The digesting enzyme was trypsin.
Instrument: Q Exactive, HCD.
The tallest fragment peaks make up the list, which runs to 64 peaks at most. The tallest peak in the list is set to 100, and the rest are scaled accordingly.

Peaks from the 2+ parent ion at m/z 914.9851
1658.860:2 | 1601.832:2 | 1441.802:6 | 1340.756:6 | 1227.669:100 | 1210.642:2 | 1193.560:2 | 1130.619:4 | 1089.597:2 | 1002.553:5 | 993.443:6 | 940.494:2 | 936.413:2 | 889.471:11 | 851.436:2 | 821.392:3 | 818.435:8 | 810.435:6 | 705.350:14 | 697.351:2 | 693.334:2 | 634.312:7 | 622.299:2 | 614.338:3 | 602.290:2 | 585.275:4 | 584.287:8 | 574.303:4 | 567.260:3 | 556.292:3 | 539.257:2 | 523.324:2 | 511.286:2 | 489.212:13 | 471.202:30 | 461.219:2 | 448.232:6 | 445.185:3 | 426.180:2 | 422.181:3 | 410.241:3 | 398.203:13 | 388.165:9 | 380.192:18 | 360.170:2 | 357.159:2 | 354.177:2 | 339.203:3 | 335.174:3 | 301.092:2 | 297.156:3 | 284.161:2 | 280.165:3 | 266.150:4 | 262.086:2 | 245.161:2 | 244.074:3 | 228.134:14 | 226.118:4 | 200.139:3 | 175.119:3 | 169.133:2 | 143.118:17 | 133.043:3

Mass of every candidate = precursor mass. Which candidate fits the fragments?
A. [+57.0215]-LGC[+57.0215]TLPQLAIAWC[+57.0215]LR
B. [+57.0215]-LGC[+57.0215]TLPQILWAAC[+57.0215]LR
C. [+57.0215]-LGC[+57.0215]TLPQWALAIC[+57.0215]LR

Option: A; peptide: [+57.0215]-LGC[+57.0215]TLPQLAIAWC[+57.0215]LR.

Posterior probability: 0.85
Peak annotations: y10 at 1227.669; b4-H2O at 471.202; a1 at 143.118; y5 at 705.350; b2 at 228.134; b4 at 489.212; y7 at 889.471; b3 at 388.165; b5-H2O at 584.287; y6 at 818.435; y4 at 634.312; y11 at 1340.756; y12 at 1441.802; y3 at 448.232; y8 at 1002.553; internal-PQ at 226.118; a5 at 574.303; y9 at 1130.619; internal-PQLA at 410.241; internal-LPQ at 339.203; immonium C(cam) at 133.043; y1 at 175.119; internal-C[+57.0215]T-H2O at 244.074; a2 at 200.139; y10++ at 614.338; internal-PQLAI at 523.324; y13 at 1601.832; y10-NH3 at 1210.642; a3 at 360.170; internal-C[+57.0215]T at 262.086; b5 at 602.290; a4 at 461.219; b8 at 940.494; y14 at 1658.860